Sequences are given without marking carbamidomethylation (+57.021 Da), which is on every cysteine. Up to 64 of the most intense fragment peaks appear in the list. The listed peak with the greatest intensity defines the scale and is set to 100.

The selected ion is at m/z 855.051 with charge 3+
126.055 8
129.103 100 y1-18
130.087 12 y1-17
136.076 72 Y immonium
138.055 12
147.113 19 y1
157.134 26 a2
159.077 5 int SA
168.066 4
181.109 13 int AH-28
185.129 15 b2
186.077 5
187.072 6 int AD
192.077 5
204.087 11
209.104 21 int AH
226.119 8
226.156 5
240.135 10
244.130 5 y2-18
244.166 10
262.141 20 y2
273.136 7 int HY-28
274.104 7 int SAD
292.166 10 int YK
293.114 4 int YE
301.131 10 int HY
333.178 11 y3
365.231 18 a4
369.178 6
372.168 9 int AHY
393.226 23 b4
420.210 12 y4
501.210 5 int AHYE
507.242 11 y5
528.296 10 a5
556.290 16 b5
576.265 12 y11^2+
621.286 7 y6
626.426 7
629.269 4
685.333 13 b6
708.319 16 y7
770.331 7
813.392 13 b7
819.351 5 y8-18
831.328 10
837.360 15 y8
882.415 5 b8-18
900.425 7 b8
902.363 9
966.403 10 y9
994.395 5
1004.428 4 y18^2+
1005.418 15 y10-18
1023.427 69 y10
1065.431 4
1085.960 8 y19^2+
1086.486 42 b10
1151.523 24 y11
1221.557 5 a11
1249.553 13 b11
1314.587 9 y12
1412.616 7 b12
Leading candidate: AIAHYEQSADYYKGEESNSSAN[+0.9840]K
How sure: very high, 99%
Alternative assignments: none close
Chemical formula: C109H159N29O43
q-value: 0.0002
Neutral mass: 2562.131 Da
Order taken from the database: A1-I2, A3-H4, A9-D10

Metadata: Experimental condition: organism: Mus musculus; material: brain; treatment: sialidase. Digest: trypsin. Acquired on Orbitrap Fusion Lumos with HCD.